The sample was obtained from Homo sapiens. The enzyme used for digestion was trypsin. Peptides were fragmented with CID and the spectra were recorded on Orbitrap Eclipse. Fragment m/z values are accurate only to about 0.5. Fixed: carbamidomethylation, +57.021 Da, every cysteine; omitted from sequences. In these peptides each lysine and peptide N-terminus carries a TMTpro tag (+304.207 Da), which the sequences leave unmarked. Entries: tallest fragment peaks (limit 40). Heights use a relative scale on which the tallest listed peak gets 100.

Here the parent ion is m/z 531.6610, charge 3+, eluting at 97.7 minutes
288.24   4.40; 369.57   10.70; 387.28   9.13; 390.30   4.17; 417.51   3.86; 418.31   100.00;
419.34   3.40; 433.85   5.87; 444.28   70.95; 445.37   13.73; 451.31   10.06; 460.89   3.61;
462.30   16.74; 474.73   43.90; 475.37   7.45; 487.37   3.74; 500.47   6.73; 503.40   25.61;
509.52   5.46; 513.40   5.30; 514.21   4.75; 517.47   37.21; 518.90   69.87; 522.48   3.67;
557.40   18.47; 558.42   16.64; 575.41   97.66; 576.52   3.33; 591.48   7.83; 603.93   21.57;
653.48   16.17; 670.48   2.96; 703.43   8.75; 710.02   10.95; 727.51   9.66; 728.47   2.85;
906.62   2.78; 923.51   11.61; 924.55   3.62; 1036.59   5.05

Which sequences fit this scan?
VLDAYGLLGVLR (prob. 99%)

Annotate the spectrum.
288.24 = y2; 387.28 = y3; 444.28 = y4; 445.37 = y4 isotope; 462.30 = b6^2; 517.47 = b2; 518.90 = b7^2; 557.40 = y5; 575.41 = b8^2; 603.93 = b9^2; 653.48 = b10^2 or y6-NH3; 670.48 = y6; 703.43 = b4; 710.02 = b11^2; 727.51 = y7; 728.47 = y7 isotope; 923.51 = b6; 924.55 = b6 isotope; 1036.59 = b7

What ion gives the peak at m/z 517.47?
The identity of the m/z 517.47 peak is b2: the first 2 residues (VL), charge 1+.

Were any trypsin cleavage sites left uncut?
No, none.

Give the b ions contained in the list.
b2, b4, b6, b7, b8, b9 and b11.